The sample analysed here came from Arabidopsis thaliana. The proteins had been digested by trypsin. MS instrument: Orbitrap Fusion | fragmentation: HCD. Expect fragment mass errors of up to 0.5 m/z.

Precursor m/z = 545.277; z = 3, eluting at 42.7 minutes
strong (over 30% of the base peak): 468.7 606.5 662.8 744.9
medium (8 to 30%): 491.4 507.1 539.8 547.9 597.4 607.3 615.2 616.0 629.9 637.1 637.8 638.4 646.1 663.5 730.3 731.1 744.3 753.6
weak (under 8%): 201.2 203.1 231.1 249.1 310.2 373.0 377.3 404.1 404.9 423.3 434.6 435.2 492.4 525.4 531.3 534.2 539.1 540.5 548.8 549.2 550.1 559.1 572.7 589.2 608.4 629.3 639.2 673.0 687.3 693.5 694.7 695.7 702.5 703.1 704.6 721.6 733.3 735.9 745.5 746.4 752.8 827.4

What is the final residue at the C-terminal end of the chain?
Residue: lysine (K).

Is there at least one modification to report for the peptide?
None to report.

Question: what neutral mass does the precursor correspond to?
Take the m/z, subtract 1.00728, multiply what remains by 3, and you get 1632.809 Da.

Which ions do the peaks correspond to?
[(310.2, "y2+"), (646.1, "y10++"), (702.5, "y11++"), (468.7, "y11+++"), (507.1, "y12+++"), (231.1, "b2+"), (827.4, "b7+"), (606.5, "b10++"), (662.8, "b11++"), (744.3, "b12++"), (203.1, "a2+"), (539.8, "y8++ or b9-H2O++"), (597.4, "y9++ or b10-H2O++")]

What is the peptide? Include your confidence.
DDLPDRDRIDLYK
How sure: firm